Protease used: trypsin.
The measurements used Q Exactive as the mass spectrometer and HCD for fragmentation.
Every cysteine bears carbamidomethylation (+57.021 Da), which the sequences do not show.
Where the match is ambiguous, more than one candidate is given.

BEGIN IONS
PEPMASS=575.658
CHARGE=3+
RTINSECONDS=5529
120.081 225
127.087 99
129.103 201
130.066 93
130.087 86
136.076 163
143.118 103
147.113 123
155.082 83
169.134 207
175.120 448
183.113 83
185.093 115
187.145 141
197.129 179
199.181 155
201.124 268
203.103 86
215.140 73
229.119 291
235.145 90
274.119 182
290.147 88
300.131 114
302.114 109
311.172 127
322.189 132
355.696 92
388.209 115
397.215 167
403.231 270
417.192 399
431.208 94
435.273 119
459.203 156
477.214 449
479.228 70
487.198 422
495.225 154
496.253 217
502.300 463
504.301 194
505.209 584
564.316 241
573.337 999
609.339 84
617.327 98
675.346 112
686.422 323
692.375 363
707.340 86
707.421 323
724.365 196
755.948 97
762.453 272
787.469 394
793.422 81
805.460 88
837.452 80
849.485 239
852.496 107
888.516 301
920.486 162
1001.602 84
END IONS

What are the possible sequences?
IDPVNGQITTIAVLDR (99%)

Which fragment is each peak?
175.120 [y1] | 290.147 [y2] | 403.231 [y3] | 502.300 [y4] | 573.337 [y5] | 686.422 [y6] | 787.469 [y7] | 888.516 [y8] | 1001.602 [y9] | 229.119 [b2] | 724.365 [b7] | 837.452 [b8] | 707.340 [b7-NH3] | 920.486 [b9-H2O] | 201.124 [a2] | 300.131 [internal-NGQ] | 311.172 [internal-PVN] | 496.253 [internal-PVNGQ] | 609.339 [internal-PVNGQI]

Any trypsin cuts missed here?
No.

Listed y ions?
y1, y2, y3, y4, y5, y6, y7, y8 and y9.

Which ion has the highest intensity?
mz=573.337; ion=y5; description=the last 5 residues (AVLDR), charge 1+